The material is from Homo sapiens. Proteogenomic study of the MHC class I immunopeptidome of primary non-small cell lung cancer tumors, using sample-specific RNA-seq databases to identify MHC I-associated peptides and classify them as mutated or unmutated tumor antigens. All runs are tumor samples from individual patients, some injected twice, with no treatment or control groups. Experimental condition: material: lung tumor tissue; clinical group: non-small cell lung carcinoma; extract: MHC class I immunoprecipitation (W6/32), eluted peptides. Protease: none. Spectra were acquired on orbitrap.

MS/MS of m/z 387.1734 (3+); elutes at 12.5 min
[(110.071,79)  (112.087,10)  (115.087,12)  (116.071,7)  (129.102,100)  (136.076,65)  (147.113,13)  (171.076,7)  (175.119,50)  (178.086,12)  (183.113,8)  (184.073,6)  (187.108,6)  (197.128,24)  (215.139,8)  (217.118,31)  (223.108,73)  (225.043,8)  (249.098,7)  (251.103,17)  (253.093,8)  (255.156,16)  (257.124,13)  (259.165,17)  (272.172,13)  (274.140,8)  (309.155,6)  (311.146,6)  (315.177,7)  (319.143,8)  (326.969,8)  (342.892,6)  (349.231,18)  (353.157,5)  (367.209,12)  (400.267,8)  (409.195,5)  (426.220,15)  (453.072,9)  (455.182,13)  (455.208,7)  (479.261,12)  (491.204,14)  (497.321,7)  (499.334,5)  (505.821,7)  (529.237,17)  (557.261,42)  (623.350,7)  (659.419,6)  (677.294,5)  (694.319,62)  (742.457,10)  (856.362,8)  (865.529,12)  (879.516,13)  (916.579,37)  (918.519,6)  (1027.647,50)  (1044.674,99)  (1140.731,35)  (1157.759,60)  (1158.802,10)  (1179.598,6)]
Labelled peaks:
* 175.12 = y1 +R
* 426.22 = y3 +NH
* 557.26 = y4 +M
* 694.32 = y5 +H
* 455.21 = y7^2 +SQ
* 251.10 = b2 +SY
* 409.20 = y3-NH3
* 677.29 = y5-NH3
* 223.11 = a2
* 353.16 = int. SQH
* 110.07 = imm H
* 112.09 = imm R-NH3
* 136.08 = imm Y
Candidate: SYSQHMNHR [99%]
Modified residues: none | Formula: C47H70N18O15S | Theoretical neutral mass: 1158.4989 Da | Matched intensity: 34% | Bond coverage: 5 of 8 | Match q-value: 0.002